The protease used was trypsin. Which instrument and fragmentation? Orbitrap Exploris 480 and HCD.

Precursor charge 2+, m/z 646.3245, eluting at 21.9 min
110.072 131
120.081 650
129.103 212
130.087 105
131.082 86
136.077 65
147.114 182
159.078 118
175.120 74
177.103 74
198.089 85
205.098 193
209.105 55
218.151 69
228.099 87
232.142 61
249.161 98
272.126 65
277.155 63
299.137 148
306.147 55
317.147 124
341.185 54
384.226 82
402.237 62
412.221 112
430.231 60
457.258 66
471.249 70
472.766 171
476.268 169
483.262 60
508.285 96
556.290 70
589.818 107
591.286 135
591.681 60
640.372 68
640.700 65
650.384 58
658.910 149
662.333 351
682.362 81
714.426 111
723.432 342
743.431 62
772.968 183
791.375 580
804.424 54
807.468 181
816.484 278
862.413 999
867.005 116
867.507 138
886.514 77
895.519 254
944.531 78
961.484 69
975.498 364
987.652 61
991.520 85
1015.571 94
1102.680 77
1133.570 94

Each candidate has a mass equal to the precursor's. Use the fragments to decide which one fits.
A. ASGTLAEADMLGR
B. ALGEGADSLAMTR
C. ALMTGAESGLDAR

Candidate A.

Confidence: 99%
Peak assignments: 862.41 is y8; 791.38 is y7; 975.50 is y9; 662.33 is y6; 476.27 is y4; 299.14 is b4-H2O; 317.15 is b4; 159.08 is b2; 412.22 is b5-H2O; 1133.57 is y11; 131.08 is a2; 198.09 is b3-H2O; 175.12 is y1; 272.13 is int AEA; 402.24 is a5; 232.14 is y2; 430.23 is b5; 483.26 is b6-H2O
Likely co-fragmented peptide: IYAHAIYELAK (2+, m/z 646.37): 147.11 is y1; 218.15 is y2; 277.16 is b2; 556.29 is b5; 807.47 is y7; 944.53 is y8; 961.48 is b8